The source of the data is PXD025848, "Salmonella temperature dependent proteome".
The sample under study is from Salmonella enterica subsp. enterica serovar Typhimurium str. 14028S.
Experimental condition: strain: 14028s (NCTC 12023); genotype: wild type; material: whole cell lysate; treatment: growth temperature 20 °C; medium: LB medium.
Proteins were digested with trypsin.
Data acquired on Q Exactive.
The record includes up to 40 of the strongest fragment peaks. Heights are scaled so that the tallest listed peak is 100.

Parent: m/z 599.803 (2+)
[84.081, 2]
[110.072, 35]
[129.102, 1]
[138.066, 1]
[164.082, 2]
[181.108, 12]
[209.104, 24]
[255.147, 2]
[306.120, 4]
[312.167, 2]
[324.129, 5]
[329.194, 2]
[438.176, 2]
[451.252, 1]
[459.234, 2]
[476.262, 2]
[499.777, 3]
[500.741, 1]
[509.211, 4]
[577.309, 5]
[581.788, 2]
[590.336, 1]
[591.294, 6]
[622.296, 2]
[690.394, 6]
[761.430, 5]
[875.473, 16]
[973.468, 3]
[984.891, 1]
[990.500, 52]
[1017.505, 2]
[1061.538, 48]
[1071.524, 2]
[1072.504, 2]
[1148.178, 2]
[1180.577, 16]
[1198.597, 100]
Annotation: 110.072 [imm. H], 181.108 [a_2], 209.104 [b_2], 255.147 [y_2-NH3], 306.120 [b_3-H2O], 312.167 [y_3-NH3], 324.129 [b_3], 329.194 [y_3], 438.176 [b_4], 459.234 [y_4-NH3], 476.262 [y_4], 509.211 [b_5], 577.309 [y_5], 591.294 [prec-NH3²⁺], 622.296 [b_6], 690.394 [y_6], 761.430 [y_7], 875.473 [y_8], 973.468 [y_9-NH3], 990.500 [y_9], 1061.538 [y_10], 1198.597 [prec]
Peptide: HADNALTFGPR
Chance of being right: 99%
Other contenders: none found
Formula: C52H79N17O16
Bonds covered: 8 of 10
Neutral mass: 1197.591 Da